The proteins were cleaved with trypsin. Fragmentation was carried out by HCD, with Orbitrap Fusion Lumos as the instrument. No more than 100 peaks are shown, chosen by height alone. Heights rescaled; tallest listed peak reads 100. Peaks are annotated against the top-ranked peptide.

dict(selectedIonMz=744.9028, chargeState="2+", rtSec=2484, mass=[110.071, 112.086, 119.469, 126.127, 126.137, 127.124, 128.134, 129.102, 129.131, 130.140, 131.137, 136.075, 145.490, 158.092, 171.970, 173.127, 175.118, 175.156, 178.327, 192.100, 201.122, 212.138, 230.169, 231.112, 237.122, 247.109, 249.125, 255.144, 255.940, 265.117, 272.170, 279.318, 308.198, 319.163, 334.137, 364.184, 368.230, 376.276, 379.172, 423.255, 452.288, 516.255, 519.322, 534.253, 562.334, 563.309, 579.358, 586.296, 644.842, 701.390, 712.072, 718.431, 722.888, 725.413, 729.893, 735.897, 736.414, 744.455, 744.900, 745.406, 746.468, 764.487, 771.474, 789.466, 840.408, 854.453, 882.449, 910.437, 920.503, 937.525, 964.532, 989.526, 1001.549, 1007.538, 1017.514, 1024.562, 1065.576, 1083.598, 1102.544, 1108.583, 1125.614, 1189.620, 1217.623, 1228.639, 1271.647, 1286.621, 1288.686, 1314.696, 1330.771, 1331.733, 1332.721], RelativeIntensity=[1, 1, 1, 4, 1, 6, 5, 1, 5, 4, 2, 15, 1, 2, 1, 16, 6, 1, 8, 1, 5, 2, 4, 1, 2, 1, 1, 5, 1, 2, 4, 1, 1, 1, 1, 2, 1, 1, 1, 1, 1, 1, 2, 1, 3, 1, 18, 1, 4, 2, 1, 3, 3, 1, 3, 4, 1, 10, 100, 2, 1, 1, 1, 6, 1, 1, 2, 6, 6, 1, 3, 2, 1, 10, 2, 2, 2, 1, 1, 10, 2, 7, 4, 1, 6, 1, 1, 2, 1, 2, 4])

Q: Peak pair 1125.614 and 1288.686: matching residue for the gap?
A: The gap is 163.072, which matches tyrosine (Y), residue mass 163.063.

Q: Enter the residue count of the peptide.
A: It contains 13 residues.

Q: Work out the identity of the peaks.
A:
m/z 175.12: y_1
m/z 272.17: y_2
m/z 579.36: y_5
m/z 368.23: y_6++
m/z 937.53: y_8
m/z 1024.56: y_9
m/z 1125.61: y_10
m/z 563.31: y_10++
m/z 1288.69: y_11
m/z 644.84: y_11++
m/z 701.39: y_12++
m/z 201.12: b_2
m/z 364.18: b_3
m/z 910.44: b_8
m/z 1217.62: b_11
m/z 158.09: y_1-NH3
m/z 255.14: y_2-NH3
m/z 562.33: y_5-NH3
m/z 718.43: y_6-NH3
m/z 789.47: y_7-NH3
m/z 920.50: y_8-NH3
m/z 1007.54: y_9-NH3
m/z 1108.58: y_10-NH3
m/z 1271.65: y_11-NH3
m/z 534.25: b_5-H2O
m/z 173.13: a_2
m/z 882.45: a_8
m/z 735.90: prec-H2O++
m/z 744.90: prec++
m/z 237.12: internal YT-CO
m/z 265.12: internal YT
m/z 112.09: imm R-NH3
m/z 136.08: imm Y
m/z 126.13: reporter ion
m/z 126.14: reporter ion
m/z 127.12: reporter ion
m/z 128.13: reporter ion
m/z 129.13: reporter ion
m/z 130.14: reporter ion
m/z 131.14: reporter ion
m/z 745.41: prec++ 13C

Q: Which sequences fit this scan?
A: SLYTSMARPPLPR, 99%

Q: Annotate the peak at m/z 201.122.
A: Peak m/z 201.122 -> b_2: the first 2 residues (SL), charge 1+.

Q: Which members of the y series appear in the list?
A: y1, y2, y5, y6, y8, y9, y10, y11 and y12.

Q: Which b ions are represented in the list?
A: b2, b3, b8 and b11.